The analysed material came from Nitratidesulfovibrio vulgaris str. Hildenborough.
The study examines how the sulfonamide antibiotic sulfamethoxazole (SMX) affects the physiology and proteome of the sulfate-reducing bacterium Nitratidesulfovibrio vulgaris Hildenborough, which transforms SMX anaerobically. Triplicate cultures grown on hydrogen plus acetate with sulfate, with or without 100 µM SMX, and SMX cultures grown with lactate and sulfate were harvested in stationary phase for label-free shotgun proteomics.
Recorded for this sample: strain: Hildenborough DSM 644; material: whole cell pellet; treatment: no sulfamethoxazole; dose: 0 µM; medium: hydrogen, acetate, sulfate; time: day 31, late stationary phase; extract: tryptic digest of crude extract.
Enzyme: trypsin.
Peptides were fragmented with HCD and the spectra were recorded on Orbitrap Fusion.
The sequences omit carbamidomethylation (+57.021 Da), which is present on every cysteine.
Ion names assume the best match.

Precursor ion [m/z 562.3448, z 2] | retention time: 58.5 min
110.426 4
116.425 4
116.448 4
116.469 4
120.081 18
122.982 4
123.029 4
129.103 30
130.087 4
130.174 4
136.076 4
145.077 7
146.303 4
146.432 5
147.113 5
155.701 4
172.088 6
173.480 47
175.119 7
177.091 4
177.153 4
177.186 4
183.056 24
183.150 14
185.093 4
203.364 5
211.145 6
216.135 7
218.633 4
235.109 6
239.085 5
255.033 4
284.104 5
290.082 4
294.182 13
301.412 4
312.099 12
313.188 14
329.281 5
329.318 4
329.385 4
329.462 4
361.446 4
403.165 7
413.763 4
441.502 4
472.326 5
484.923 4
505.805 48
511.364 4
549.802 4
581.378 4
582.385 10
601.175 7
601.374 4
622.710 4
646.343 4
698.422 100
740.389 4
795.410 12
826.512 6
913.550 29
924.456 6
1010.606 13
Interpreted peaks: [(175.12, "y1"), (183.15, "a2"), (211.15, "b2"), (313.19, "internal PSK"), (413.76, "y7²⁺"), (472.33, "y4"), (505.81, "y9²⁺"), (601.37, "y5"), (698.42, "y6"), (826.51, "y7"), (913.55, "y8"), (1010.61, "y9")]
Proposed sequence: LPSKPELLAR, probability 99%
Mods: none
Formula: C51H90N14O14
Monoisotopic mass: 1122.6761 Da
Explained intensity: 41%
Cleavages seen: 7 of 9
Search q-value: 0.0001
From protein: Large ribosomal subunit protein uL10 (rplJ, Q727C9)
Residues: 127-136
Protein's organism: Nitratidesulfovibrio vulgaris
Precursor neutral mass: 1122.675 Da